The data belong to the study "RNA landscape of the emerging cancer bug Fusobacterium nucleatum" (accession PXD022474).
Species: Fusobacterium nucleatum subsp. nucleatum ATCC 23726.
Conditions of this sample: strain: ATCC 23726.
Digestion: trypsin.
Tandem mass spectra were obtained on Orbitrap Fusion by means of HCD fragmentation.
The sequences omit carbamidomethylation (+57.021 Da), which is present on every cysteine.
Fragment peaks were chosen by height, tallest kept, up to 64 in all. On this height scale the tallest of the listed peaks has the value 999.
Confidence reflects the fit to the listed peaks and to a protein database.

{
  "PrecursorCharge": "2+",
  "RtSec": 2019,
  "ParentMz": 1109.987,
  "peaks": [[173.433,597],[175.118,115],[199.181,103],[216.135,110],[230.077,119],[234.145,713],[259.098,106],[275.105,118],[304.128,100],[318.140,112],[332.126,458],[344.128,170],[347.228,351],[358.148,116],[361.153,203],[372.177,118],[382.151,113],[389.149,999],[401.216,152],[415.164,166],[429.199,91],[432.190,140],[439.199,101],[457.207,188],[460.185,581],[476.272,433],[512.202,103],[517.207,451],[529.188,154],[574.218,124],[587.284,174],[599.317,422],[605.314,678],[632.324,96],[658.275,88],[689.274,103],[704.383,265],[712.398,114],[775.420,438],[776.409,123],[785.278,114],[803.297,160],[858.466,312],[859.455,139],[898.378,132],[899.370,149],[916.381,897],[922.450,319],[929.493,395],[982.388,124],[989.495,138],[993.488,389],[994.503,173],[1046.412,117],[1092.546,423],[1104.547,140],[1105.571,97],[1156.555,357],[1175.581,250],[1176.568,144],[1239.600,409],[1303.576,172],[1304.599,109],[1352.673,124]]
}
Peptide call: (-17.03)-QYGGAGGDNLM(+15.99)YAM(+15.99)AVEELSK, probability 0.99
Modified residues: cyclisation to pyroglutamate on the N-terminus, oxidation on M11 and oxidation on M14
Theoretical neutral mass: 2217.9558 Da
Matched intensity: 64%
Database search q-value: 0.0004
From protein: Acyl-CoA dehydrogenase, C-terminal domain protein (bcd2, D5RDU9)
Protein's organism: Fusobacterium nucleatum
Neutral mass: 2217.959 Da
Residues the ladder does not order: Q1-Y2, D8-N9, S20-K21
Labelled peaks: 216.135 y(2)-H2O, 230.077 internal-DN, 234.145 y(2), 275.105 b(2), 304.128 a(3), 332.126 b(3), 347.228 y(3), 361.153 a(4), 372.177 internal-EEL, 389.149 b(4), 429.199 internal-AVEE, 432.190 a(5), 460.185 b(5), 476.272 y(4), 517.207 b(6), 574.218 b(7), 605.314 y(5), 704.383 y(6), 775.420 y(7), 785.278 b(9)-H2O, 803.297 b(9), 898.378 b(10)-H2O, 899.370 b(10)-NH3, 916.381 b(10), 922.450 y(8), 929.493 y(9)-CH4SO, 993.488 y(9), 1156.555 y(10), 1239.600 y(11)-CH4SO, 1303.576 y(11), 1352.673 y(12)-CH4SO